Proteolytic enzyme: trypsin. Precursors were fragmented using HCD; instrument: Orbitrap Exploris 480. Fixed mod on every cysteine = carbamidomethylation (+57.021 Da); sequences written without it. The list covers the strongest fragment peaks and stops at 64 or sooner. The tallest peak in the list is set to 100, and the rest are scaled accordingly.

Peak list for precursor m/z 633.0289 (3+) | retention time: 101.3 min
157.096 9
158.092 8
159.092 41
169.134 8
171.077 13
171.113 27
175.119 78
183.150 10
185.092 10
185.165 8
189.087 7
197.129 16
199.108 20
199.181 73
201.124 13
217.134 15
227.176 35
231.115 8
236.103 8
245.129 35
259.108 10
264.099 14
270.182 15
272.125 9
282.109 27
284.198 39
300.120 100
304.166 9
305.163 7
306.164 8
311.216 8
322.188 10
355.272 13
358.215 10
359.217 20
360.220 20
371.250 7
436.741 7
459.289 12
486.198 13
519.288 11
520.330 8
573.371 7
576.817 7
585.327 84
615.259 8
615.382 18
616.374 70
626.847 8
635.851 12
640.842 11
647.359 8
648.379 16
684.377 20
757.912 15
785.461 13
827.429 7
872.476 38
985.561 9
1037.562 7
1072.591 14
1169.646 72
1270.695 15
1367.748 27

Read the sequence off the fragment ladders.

The 3+ precursor ion, m/z 633.0289, has neutral mass 1896.065 Da.

y ions, from the C-terminus, starting at water plus a proton (19.018):
y1 175.119: +156.101 = R
y2 322.188: +147.069 = F
y4 520.330: +198.142 = a gap consistent with V + V
y5 648.379: +128.049 = Q
y7 872.476: +224.097 = a gap that fits H + S (order open)
y8 985.561: +113.085 = L/I
y9 1072.591: +87.030 = S
y10 1169.646: +97.055 = P
y11 1270.695: +101.049 = T
y12 1367.748: +97.053 = P
MH+ exceeds the last y ion by 529.32, corresponding to an unassigned stretch

With a proton (1.007) as the starting point, the b ladder from the N-terminus reads:
b2 227.176: +226.169 = a gap consistent with L/I + L/I
b3 284.198: +57.022 = G

Across the two ladders, b 284.198 to the complement of y 1367.748: 246.13 = a gap that fits F + V (order open)

Partial sequence: [226.169]G[246.13]PTPSL[224.097]Q[198.142]FR. Any L could be I.

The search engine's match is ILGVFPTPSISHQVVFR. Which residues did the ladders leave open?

226.169: IL, 226.168 by calculation
246.13: VF, 246.137 by calculation
224.097: SH, 224.091 by calculation
198.142: VV, 198.137 by calculation
Whole peptide: calculated 1896.062 Da, measured 1896.065.

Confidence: secure, 99%
Ions assigned: y10 2+ = 585.33 | y1 = 175.12 | a2 = 199.18 | y10 = 1169.65 | b3 = 284.20 | y7 = 872.48 | int(FP) = 245.13 | b2 = 227.18 | int(LG) = 171.11 | y12 = 1367.75 | int(PT) = 199.11 | y12 2+ = 684.38 | y5 = 648.38 | y11 = 1270.70 | int(LGV) = 270.18 | y13 2+ = 757.91 | int(FP-CO) = 217.13 | y9 = 1072.59 | int(SI) = 201.12 | y11 2+ = 635.85 | y2 = 322.19 | int(PS) = 185.09 | y8 = 985.56 | int(GV) = 157.10 | int(GVF) = 304.17 | y4 = 520.33 | y1-NH3 = 158.09 | y11-H2O 2+ = 626.85 | y7 2+ = 436.74 | y2-NH3 = 305.16 | y10-NH3 2+ = 576.82